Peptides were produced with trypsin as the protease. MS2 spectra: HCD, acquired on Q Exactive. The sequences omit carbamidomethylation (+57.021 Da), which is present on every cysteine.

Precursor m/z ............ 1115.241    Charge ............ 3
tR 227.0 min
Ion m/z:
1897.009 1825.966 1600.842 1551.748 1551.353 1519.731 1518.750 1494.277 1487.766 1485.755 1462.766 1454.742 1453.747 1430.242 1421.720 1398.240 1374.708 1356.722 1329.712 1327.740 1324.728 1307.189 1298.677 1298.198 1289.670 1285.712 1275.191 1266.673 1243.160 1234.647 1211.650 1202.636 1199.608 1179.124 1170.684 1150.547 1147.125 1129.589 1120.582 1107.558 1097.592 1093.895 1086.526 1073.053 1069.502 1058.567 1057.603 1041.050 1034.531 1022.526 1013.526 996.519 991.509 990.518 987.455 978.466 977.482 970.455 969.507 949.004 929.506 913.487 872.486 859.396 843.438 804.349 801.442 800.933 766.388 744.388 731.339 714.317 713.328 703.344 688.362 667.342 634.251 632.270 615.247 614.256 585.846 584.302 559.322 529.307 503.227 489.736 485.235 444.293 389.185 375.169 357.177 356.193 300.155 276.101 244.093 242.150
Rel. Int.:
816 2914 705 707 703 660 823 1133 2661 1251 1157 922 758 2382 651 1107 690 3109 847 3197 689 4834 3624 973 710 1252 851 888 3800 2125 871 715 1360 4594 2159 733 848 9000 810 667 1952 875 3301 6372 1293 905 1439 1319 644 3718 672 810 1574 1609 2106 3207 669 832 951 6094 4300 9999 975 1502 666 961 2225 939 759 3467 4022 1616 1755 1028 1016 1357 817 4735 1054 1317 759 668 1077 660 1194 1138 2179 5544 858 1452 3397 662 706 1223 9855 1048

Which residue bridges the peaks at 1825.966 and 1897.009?
A residue mass of 71.037, that of alanine (A), matches the observed gap of 71.043.

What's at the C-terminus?
Arginine (R).

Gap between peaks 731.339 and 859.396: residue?
That is a gap of 128.057, so it matches glutamine (Q) (residue mass 128.059).

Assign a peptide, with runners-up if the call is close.
- DQIQM(+15.99)VQQVLTM(+15.99)APQISDDLKGALEDGLVR [almost certain, 99%]

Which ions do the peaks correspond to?
ion	m/z
internal QI	242.15
b2	244.09
internal QM(+15.99)	276.10
internal VQQ	356.19
b3	357.18
internal QM(+15.99)V	375.17
internal IQM(+15.99)	389.19
y4	444.29
b4	485.24
internal QM(+15.99)VQ	503.23
y10(2+)	529.31
y5	559.32
y11(2+)	585.85
b5-18	614.26
b5-17	615.25
b5	632.27
b6-64	667.34
y6	688.36
a6	703.34
b6-18	713.33
b6-17	714.32
b6	731.34
y14(2+)	744.39
y15(2+)	800.93
y7	801.44
b7	859.40
y8	872.49
y17(2+)	913.49
y9	929.51
y18(2+)	949.00
b8	987.46
y19-64(2+)	990.52
y19-18(2+)	1013.53
y19(2+)	1022.53
y20-64(2+)	1041.05
y10	1057.60
b9-17	1069.50
y20(2+)	1073.05
b9	1086.53
precursor-64(3+)	1093.90
y21-64(2+)	1097.59
y21-18(2+)	1120.58
y21(2+)	1129.59
y22-64(2+)	1147.13
y11	1170.68
y22(2+)	1179.12
b10	1199.61
y23-17(2+)	1234.65
y23(2+)	1243.16
y24-64(2+)	1275.19
y12	1285.71
y24-17(2+)	1298.68
y24(2+)	1307.19
y25(2+)	1356.72
y26-64(2+)	1398.24
y26-17(2+)	1421.72
y26(2+)	1430.24
y27-17(2+)	1485.76
y14	1487.77
y27(2+)	1494.28
y15	1600.84
y17	1825.97
y18	1897.01

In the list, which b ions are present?
b2, b3, b4, b5, b6, b7, b8, b9 and b10.

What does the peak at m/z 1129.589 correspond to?
The annotation at m/z 1129.589 is y21(2+), which stands for the last 21 residues (LTMAPQISDDLKGALEDGLVR), charge 2+.

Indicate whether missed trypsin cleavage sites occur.
1 found, after K21.

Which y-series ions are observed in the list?
y4, y5, y6, y7, y8, y9, y10, y11, y12, y14, y15, y17, y18, y19, y20, y21, y22, y23, y24, y25, y26 and y27.